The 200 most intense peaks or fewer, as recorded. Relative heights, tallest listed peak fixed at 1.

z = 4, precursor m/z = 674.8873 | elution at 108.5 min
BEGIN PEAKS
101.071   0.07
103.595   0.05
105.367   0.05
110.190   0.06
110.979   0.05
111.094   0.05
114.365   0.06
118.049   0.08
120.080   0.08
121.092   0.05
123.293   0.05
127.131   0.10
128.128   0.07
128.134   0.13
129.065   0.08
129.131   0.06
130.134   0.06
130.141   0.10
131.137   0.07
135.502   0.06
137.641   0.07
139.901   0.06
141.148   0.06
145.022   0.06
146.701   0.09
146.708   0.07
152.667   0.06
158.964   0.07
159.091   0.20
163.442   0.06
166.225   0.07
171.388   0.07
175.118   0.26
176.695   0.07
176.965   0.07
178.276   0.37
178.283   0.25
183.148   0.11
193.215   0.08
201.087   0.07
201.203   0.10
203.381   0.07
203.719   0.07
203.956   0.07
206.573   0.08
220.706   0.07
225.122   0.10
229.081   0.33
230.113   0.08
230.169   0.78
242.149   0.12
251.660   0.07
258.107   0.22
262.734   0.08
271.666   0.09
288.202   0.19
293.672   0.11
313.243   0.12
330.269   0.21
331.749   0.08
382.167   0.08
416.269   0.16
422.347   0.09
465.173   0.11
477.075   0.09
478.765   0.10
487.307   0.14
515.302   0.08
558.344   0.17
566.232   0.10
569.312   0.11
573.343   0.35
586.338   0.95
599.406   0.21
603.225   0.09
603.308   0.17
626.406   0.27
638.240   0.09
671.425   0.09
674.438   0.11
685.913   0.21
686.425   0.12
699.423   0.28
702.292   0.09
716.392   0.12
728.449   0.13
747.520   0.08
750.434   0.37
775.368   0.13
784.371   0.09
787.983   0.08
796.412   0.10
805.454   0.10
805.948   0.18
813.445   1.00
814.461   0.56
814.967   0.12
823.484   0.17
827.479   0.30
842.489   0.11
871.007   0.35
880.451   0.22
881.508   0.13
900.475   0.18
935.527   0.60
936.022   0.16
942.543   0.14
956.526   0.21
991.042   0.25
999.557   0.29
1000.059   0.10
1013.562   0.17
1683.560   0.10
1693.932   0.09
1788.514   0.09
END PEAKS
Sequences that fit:
  (tmt)-QK(succ)LQELQEK(tmt)LSPLGEELR 0.90
Monoisotopic mass: 2695.5162 Da
Precursor mass error: +1.4 ppm
Backbone bonds with an ion: 14 of 17
Protein match: Apolipoprotein A-I (APOA1, A0A8C0Q1U9)
Position in protein: 155-172
Fragment annotation: 101.071 = Q immonium, 127.131 = tag reporter, 128.128 = tag reporter, 128.134 = tag reporter, 129.131 = tag reporter, 130.134 = tag reporter, 130.141 = tag reporter, 131.137 = tag reporter, 175.118 = y1, 230.113 = internal QE-CO, 230.169 = cleaved tag, 242.149 = internal LQ, 258.107 = internal QE, 288.202 = y2, 293.672 = b2++, 478.765 = b5++, 487.307 = internal EK(tmt), 558.344 = a2, 569.312 = b2-NH3, 586.338 = b2, 603.308 = y5, 671.425 = a3, 685.913 = y10++, 699.423 = b3, 716.392 = y6, 728.449 = internal LQEK(tmt), 750.434 = y11++, 796.412 = y7-NH3, 805.454 = y12-H2O++, 805.948 = y12-NH3++, 813.445 = y7, 814.461 = y12++, 814.967 = y12++ 13C, 827.479 = b4, 842.489 = b9++, 871.007 = y13++, 900.475 = y8, 935.527 = y14++, 936.022 = y14++ 13C, 942.543 = b11++, 956.526 = b5, 991.042 = y15-NH3++, 999.557 = y15++, 1000.059 = y15++ 13C, 1013.562 = y9

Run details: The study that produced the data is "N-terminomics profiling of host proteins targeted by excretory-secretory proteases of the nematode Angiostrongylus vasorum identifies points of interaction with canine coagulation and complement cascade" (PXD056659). The study's record names Canis lupus familiaris and Angiostrongylus vasorum. Sample conditions: material: serum; health: healthy; tmt channels: Angiostrongylus vasorum ESP-treated and PBS control, 5 dogs each; extract: post-polymer N-terminal peptides (TAILS). enzyme=trypsin. Peptides were fragmented with HCD and the spectra were recorded on Orbitrap Fusion Lumos.